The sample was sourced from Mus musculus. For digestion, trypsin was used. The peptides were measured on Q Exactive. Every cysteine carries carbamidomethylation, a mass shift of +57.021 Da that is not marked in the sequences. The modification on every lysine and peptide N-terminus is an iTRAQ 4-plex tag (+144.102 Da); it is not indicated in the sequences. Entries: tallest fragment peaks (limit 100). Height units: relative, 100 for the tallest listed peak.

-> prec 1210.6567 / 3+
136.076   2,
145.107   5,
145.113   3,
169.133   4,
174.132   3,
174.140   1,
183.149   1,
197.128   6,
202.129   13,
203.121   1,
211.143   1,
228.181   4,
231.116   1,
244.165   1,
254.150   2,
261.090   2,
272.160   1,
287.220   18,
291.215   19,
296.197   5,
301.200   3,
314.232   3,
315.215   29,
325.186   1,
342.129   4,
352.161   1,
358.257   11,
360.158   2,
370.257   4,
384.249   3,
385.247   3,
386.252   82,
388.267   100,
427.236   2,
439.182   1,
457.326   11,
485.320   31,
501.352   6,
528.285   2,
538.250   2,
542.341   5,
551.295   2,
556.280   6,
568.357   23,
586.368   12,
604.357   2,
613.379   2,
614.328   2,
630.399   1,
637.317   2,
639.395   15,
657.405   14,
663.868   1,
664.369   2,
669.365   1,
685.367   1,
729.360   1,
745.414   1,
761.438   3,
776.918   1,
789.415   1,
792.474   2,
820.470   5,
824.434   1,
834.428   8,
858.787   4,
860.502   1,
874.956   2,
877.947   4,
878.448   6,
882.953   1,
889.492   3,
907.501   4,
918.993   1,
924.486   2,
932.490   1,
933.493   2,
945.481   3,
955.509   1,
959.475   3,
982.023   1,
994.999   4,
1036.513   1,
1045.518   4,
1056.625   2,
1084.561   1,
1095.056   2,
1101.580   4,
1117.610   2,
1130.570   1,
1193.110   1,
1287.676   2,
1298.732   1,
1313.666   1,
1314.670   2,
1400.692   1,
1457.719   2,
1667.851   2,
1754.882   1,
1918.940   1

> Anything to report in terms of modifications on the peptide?
No, there is none to report.

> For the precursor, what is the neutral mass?
Take the m/z, subtract 1.00728, multiply what remains by 3, and you get 3628.948 Da.

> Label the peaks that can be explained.
y1 +K (291.215); y2 +P (388.267); y3 +I (501.352); y4 +E (630.399); y5 +M (761.438); y6 +V (860.502); y8 +PV (1056.625); b1 +G (202.129); b2 +I (315.215); b3 +A (386.252); b4 +V (485.320); b5 +T (586.368); b6 +A (657.405); b7 +Y (820.470); b8 +S (907.501); b22++ (1287.676); y2-H2O (370.257); b5-H2O (568.357); b6-H2O (639.395); b8-H2O (889.492); a2 (287.220); a3 (358.257); a4 (457.326); a7 (792.474); internal PV-CO (169.133); internal PL-CO (183.149); internal PV (197.128); internal VM-CO (203.121); internal PL (211.143); internal VM (231.116); internal AVT-H2O (254.150); internal ME (261.090); internal AVT (272.160); internal PVV (296.197); internal PED (342.129); internal VME (360.158); internal IAVT (385.247); internal PVVM (427.236); internal PEDP (439.182); internal PEDPV (538.250); internal PVVME (556.280); internal PYAK (604.357); internal KPED (614.328); internal PEDPVV (637.317); internal PVVMEI (669.365); Imm-Y (136.076)

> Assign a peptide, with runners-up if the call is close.
GIAVTAYSPLGSPDRPYAKPEDPVVMEIPK (confidence 99%)

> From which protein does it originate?
Aldo-keto reductase family 1 member B7 (Akr1b7, P21300), residues 204 to 233.